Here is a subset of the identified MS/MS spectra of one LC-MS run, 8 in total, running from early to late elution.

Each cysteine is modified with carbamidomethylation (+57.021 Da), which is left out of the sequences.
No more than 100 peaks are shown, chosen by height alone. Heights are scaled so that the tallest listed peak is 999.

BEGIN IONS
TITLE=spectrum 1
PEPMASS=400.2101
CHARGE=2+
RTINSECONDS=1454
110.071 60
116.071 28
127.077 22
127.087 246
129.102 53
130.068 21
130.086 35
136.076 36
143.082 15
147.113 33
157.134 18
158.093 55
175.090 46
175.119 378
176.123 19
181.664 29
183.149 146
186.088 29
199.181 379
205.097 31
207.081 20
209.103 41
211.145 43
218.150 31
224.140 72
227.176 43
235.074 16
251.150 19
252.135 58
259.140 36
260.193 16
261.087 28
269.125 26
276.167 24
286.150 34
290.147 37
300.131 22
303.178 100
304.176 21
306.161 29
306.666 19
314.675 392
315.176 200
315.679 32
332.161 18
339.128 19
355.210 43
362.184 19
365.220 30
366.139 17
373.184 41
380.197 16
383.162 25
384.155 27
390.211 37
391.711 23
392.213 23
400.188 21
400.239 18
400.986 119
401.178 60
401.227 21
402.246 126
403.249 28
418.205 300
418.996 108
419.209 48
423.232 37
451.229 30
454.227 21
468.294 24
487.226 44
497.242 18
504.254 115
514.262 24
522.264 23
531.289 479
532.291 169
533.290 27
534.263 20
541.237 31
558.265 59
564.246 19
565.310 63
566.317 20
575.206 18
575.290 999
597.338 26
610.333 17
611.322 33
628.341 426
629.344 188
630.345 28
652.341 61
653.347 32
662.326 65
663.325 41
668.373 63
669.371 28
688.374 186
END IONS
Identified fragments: 147.113 y1; 218.150 y2; 355.210 y3; 468.294 y4; 597.338 y5; 668.373 y6; 129.102 y1-H2O; 130.086 y1-NH3; 175.090 a2; 110.071 imm. H; 669.371 y6+i
Top hit: MAELHAK - probable, 90%
Mods: none; Molecular formula: C34H58N10O10S; Intensity explained: 6%; Backbone bonds with an ion: 6 of 6; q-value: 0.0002; Order not shown by the fragments: none

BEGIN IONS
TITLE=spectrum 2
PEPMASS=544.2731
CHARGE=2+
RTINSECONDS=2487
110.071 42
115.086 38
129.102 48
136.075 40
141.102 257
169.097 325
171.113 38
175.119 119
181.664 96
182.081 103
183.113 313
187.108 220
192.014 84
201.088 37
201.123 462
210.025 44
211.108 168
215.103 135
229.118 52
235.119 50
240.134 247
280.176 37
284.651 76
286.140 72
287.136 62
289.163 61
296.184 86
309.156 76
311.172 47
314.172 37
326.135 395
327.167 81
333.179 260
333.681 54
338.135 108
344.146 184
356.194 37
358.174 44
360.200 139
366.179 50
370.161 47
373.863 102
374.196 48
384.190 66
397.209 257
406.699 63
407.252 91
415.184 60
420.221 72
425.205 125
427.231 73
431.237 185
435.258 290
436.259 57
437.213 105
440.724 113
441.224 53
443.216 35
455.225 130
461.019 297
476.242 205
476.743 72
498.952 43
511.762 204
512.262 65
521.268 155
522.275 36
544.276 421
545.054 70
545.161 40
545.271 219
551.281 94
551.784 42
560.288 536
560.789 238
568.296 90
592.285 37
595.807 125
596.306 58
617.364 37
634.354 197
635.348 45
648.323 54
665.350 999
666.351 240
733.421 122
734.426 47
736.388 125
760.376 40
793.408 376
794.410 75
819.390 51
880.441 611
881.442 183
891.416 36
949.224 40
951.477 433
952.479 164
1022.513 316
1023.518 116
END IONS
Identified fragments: 175.119 y1; 360.200 y4; 171.113 b2; 286.140 b3; 415.184 b4; 544.276 p(2+)
Top hit: GLDEVVDGAGR - probable, 90%
Mods: none; Molecular formula: C44H74N14O18; Intensity explained: 6%; Backbone bonds with an ion: 5 of 10; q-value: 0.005; Order not shown by the fragments: G1-L2, V5-D7, G8-G10
Probably mixed in: EVDVAPAASGAPHAAGGR (3+, m/z 544.94): 229.118 b2; 289.163 y3; 344.146 b3; 431.237 y5; 443.216 b4; 568.296 y6; 665.350 y7; 736.388 y8; 793.408 y9; 880.441 y10; 951.477 y11; 1022.513 y12

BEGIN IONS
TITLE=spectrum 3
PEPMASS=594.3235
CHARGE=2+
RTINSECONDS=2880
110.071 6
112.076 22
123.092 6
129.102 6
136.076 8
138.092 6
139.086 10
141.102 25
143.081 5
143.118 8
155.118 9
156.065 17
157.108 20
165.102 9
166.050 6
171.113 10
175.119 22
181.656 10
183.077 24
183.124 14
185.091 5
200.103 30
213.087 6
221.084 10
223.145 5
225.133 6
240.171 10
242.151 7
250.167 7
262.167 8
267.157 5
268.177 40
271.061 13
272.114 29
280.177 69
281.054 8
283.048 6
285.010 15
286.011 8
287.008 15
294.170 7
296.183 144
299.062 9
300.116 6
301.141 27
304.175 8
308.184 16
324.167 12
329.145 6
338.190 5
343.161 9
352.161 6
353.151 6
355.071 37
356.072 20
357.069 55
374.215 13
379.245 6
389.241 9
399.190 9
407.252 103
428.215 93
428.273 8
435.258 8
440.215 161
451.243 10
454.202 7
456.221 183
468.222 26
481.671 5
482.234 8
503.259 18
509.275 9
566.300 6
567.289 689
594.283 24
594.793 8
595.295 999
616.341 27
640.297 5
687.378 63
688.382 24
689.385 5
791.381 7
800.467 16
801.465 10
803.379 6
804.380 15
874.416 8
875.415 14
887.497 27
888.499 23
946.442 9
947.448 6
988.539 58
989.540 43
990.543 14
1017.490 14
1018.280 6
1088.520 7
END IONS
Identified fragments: 175.119 y1; 374.215 y3; 503.259 y4; 616.341 y5; 687.378 y6; 800.467 y7; 887.497 y8; 988.539 y9; 200.103 b2; 157.108 y1-H2O; 183.077 b2-NH3; 688.382 y6+i; 689.385 y6+2i; 801.465 y7+i; 888.499 y8+i; 989.540 y9+i; 990.543 y9+2i
Top hit: AQTSIALEAQR - probable, 90%
Mods: none; Molecular formula: C49H86N16O18; Intensity explained: 12%; Backbone bonds with an ion: 8 of 10; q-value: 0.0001; Order not shown by the fragments: A1-Q2, A9-Q10

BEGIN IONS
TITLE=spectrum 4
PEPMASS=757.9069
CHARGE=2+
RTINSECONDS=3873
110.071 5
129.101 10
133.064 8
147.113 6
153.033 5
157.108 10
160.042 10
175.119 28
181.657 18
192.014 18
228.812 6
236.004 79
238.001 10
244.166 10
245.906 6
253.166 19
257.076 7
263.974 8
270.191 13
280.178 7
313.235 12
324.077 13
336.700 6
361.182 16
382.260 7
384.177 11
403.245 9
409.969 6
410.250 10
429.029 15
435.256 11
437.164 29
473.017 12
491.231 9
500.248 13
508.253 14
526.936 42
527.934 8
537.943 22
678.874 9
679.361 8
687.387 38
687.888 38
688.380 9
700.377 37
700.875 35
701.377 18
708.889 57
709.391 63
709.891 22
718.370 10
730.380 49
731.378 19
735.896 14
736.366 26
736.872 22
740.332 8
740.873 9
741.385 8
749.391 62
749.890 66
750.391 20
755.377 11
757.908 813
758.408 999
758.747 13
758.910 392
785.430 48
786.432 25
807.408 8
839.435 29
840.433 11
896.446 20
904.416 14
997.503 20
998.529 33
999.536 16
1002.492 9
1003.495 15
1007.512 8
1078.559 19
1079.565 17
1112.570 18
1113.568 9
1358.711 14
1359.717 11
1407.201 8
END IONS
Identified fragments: 175.119 y1; 730.380 y7; 508.253 y10(2+); 1112.570 y11; 1358.711 y13; 403.245 b3; 785.430 b7; 998.529 b9; 157.108 y1-H2O; 500.248 y5-NH3; 997.503 y10-H2O; 1078.559 b10-NH3; 749.391 p-NH3(2+); 757.908 p(2+); 731.378 y7+i; 749.890 p-NH3(2+)+i; 750.391 p-NH3(2+)+2i; 758.408 p(2+)+i; 758.910 p(2+)+2i; 786.432 b7+i; 999.536 b9+i; 1079.565 b10-NH3+i; 1113.568 y11+i; 1359.717 y13+i
Top hit: RVFPAVDVNPSGTR - probable, 90%
Mods: none; Molecular formula: C66H107N21O20; Intensity explained: 72%; Backbone bonds with an ion: 6 of 13; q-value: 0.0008; Order not shown by the fragments: V2-F3, A5-D7, V8-N9, P10-T13

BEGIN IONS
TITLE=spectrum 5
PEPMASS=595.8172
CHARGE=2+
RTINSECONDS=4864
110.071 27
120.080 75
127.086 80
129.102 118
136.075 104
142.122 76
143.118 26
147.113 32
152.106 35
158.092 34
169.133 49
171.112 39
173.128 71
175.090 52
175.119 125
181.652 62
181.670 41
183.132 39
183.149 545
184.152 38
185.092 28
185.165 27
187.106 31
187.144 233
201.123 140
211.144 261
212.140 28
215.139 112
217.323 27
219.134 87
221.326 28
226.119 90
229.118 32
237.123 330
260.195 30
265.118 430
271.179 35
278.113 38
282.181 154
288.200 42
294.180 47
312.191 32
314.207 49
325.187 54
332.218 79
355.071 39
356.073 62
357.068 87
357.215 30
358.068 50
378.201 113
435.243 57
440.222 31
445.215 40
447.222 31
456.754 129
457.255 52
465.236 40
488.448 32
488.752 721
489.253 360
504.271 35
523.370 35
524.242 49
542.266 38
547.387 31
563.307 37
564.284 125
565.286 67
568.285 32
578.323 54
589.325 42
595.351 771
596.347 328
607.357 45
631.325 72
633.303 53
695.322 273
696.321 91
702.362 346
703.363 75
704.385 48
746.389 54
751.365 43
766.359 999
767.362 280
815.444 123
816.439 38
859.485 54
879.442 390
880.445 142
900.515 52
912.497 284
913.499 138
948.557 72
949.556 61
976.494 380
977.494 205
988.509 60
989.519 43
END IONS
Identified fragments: 175.119 y1; 288.200 y2; 435.243 y3; 564.284 y4; 695.322 y5; 766.359 y6; 879.442 y7; 440.222 y7(2+); 976.494 y8; 488.752 y8(2+); 215.139 b2; 312.191 b3; 158.092 y1-NH3; 271.179 y2-NH3; 631.325 y5-CH4SO; 702.362 y6-CH4SO; 815.444 y7-CH4SO; 912.497 y8-CH4SO; 456.754 y8-CH4SO(2+); 294.180 b3-H2O; 187.144 a2; 282.181 int(PLA); 445.215 int(LAME); 542.266 int(PLAME); 457.255 y8-CH4SO(2+)+i; 489.253 y8(2+)+i; 565.286 y4+i; 696.321 y5+i; 703.363 y6-CH4SO+i; 767.362 y6+i; 880.445 y7+i; 913.499 y8-CH4SO+i; 977.494 y8+i
Top hit: LTPLAMEM[+15.9949]LR - secure, 99%
Mods: oxidation on M8; Molecular formula: C51H91N13O15S2; Intensity explained: 52%; Backbone bonds with an ion: 8 of 9; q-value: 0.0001; Order not shown by the fragments: L1-T2

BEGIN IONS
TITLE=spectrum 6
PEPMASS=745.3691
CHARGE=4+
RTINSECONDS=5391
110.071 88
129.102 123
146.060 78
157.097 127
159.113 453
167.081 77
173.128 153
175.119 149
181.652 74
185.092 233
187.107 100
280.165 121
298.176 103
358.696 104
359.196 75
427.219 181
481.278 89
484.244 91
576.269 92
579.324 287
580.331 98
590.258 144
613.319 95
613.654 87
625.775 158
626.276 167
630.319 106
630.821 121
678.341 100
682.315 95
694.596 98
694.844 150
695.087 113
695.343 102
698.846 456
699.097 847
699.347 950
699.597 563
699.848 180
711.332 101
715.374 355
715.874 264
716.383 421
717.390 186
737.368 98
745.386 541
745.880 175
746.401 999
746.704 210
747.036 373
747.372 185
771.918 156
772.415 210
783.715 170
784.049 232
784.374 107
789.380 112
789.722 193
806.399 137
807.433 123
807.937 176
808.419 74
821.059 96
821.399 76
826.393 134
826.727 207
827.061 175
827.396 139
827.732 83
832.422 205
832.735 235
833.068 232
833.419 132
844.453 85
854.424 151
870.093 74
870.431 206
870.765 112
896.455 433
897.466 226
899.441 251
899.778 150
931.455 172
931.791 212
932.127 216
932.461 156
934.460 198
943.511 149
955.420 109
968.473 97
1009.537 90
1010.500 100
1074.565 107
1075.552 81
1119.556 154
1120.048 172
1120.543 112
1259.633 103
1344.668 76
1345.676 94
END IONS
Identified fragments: 175.119 y1; 579.324 y5; 716.383 y6; 358.696 y6(2+); 943.511 y8; 1074.565 y9; 1259.633 y11; 630.319 y11(2+); 715.374 y13(2+); 771.918 y14(2+); 807.433 y15(2+); 1119.556 y21(2+); 789.380 y22(3+); 870.093 y24(3+); 931.455 y26(3+); 698.846 y26(4+); 187.107 b2; 613.319 b6; 678.341 y12-NH3(2+); 968.473 y18-NH3(2+); 159.113 a2; 280.165 int(PSI-H2O); 298.176 int(PSI); 427.219 int(PSIE); 110.071 imm. H; 359.196 y6(2+)+i; 580.331 y5+i; 630.821 y11(2+)+i; 699.097 y26(4+)+i; 699.347 y26(4+)+2i; 699.597 y26(4+)+3i; 715.874 y13(2+)+i; 717.390 y6+i; 772.415 y14(2+)+i; 807.937 y15(2+)+i; 870.431 y24(3+)+i; 870.765 y24(3+)+2i; 931.791 y26(3+)+i; 932.127 y26(3+)+2i; 932.461 y26(3+)+3i
Top hit: SVPSIEQGNNDSHAIGLGQMNLHGYLAR - secure, 99%
Mods: none; Molecular formula: C126H200N40O42S; Intensity explained: 47%; Backbone bonds with an ion: 13 of 27; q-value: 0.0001; Order not shown by the fragments: S1-V2, P3-S4, I5-E6, G8-H13, G16-L17, G18-Q19, N21-L22, G24-A27

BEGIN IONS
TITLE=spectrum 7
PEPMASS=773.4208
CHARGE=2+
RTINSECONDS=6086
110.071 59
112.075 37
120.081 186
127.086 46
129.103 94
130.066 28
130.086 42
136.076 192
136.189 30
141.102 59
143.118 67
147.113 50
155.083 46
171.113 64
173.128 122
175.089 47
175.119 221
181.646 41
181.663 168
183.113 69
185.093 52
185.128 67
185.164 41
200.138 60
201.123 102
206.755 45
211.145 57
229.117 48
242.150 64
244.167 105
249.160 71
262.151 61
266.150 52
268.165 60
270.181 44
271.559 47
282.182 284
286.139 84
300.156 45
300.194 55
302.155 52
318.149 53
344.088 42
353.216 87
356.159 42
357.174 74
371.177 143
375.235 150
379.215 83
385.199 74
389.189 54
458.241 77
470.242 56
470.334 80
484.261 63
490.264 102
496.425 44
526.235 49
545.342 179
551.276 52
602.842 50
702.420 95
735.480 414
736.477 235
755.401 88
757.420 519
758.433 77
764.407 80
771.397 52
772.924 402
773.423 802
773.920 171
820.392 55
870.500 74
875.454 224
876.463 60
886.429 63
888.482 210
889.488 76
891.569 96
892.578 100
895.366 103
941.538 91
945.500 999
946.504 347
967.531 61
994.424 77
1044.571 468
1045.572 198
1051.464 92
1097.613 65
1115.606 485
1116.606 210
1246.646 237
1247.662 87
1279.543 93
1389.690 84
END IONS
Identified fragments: 175.119 y1; 262.151 y2; 375.235 y3; 490.264 y4; 702.420 y6; 888.482 y8; 945.500 y9; 1044.571 y10; 1115.606 y11; 1246.646 y12; 201.123 b2; 300.194 b3; 183.113 b2-H2O; 282.182 b3-H2O; 484.261 b5-H2O; 173.128 a2; 764.407 p-H2O(2+); 773.423 p(2+); 300.156 int(GEL); 302.155 int(VMA); 318.149 int(SVM); 773.920 p(2+)+i; 889.488 y8+i; 946.504 y9+i; 1045.572 y10+i; 1116.606 y11+i
Top hit: LSVMAVGGELVDISR - secure, 99%
Mods: none; Molecular formula: C66H116N18O22S; Intensity explained: 47%; Backbone bonds with an ion: 11 of 14; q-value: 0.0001; Order not shown by the fragments: L1-S2, G8-E9, L10-V11

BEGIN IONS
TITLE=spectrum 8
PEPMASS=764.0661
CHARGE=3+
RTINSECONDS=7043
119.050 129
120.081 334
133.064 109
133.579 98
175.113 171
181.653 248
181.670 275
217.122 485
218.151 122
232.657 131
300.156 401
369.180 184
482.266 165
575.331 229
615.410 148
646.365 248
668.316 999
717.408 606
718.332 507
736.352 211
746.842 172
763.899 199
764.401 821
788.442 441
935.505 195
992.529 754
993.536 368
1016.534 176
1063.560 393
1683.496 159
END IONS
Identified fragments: 575.331 y4; 646.365 y5; 717.408 y6; 788.442 y7; 935.505 y8; 992.529 y9; 1063.560 y10; 300.156 b3; 120.081 imm. F; 993.536 y9+i
Top hit: DALVSLGGGAATDVAGFAAATWLR - probable, 90%
Mods: none; Molecular formula: C102H160N28O32; Intensity explained: 42%; Backbone bonds with an ion: 8 of 23; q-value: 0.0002; Order not shown by the fragments: D1-L3, V4-V14, T21-R24

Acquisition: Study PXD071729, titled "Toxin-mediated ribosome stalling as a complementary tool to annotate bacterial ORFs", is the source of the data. Species sampled: Mycobacterium tuberculosis H37Rv. The study uses induction of the ribosome-stalling toxin VapC4 in Mycobacterium tuberculosis to find newly synthesized proteins and help annotate open reading frames. A vapC4 expression plasmid was induced (or not) with anhydrotetracycline in a parental strain and a vapBC4 deletion strain, and nascent proteins were labelled and enriched. Protein digestion was performed with trypsin. The instrument used was Orbitrap Eclipse.